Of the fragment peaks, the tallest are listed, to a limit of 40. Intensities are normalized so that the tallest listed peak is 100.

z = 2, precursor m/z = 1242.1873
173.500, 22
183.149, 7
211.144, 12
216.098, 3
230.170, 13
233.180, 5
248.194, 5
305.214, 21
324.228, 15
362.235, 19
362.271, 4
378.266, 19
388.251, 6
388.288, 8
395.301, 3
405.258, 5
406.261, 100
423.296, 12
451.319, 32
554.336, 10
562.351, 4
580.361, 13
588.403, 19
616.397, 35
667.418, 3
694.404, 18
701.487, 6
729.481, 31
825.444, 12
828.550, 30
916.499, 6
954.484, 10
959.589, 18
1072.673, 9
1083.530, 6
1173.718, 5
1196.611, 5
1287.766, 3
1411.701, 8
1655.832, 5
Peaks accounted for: y1 +K(+304.21) = 451.319; y2 +E = 580.361; y3 +N = 694.404; y4 +M = 825.444; y5 +E = 954.484; y6 +E = 1083.530; y7 +I = 1196.611; y9 +TN = 1411.701; y11 +MI = 1655.832; b1 +(+304.21)-T = 406.261; b3 +PI = 616.397; b4 +I = 729.481; b5 +V = 828.550; b6 +M = 959.589; b7 +I = 1072.673; b8 +T = 1173.718; b9 +N = 1287.766; y2-18 = 562.351; a1 = 378.266; a3 = 588.403; a4 = 701.487; int(PI-28) = 183.149; int(PI) = 211.144; int(TN) = 216.098; int(PII) = 324.228; int(PIIV) = 423.296; int(PIIVM) = 554.336; int(PIIVMI) = 667.418; intact tag = 305.214
Top hit: (+304.21)-TPIIVMITNIEEMNEK(+304.21) (firm)
Matched intensity: 83%
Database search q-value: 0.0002
Precursor neutral mass: 2482.360 Da

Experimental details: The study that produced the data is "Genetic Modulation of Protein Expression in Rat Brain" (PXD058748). The sample is from Rattus norvegicus. The sample: material: whole brain. The protein sample was treated with trypsin for digestion. Note that the data were acquired on Orbitrap Fusion with HCD fragmentation.